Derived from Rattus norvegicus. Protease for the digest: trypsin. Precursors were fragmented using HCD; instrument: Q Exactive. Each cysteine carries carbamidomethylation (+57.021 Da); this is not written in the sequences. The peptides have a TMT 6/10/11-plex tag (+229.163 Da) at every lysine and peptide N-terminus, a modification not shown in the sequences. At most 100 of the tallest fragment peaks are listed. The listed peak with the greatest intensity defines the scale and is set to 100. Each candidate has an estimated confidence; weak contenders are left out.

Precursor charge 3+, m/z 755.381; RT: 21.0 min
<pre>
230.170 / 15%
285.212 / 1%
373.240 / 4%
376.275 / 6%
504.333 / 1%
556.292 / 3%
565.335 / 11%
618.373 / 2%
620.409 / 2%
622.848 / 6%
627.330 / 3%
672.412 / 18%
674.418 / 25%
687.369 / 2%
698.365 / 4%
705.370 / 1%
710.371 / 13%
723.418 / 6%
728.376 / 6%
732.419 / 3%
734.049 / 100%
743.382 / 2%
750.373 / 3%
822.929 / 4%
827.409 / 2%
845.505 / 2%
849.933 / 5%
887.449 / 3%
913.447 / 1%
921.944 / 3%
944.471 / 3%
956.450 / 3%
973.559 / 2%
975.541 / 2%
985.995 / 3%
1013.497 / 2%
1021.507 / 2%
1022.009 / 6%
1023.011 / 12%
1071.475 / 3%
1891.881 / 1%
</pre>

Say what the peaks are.
p-64(3+) = 734.049, cleaved tag = 230.170, y7(2+) = 565.335, y1 = 376.275, y8(2+) = 622.848, b5-64 = 698.365, y12(2+) = 822.929, b8-64 = 1071.475, y14(2+) = 944.471, b3-64 = 556.292, b7-64 = 956.450, y4 = 732.419, b4-64 = 627.330, y13(2+) = 887.449, b6-64 = 827.409, y9(2+) = 687.369, y6 = 973.559, y5 = 845.505, y10-17(2+) = 743.382, y3 = 618.373, y2 = 504.333

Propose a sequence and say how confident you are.
  M[+15.9949]NEAAEEDRQLNNQK: confident, 99%

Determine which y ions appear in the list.
y1, y2, y3, y4, y5, y6, y7, y8, y9, y12, y13 and y14.

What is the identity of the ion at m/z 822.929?
mz=822.929; ion=y12(2+); description=the last 12 residues (AAEEDRQLNNQK), charge 2+

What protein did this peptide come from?
Protein IWS1 homolog (Iws1, Q3SWT4), residues 513 to 527; number of other genes with the same peptide: 1.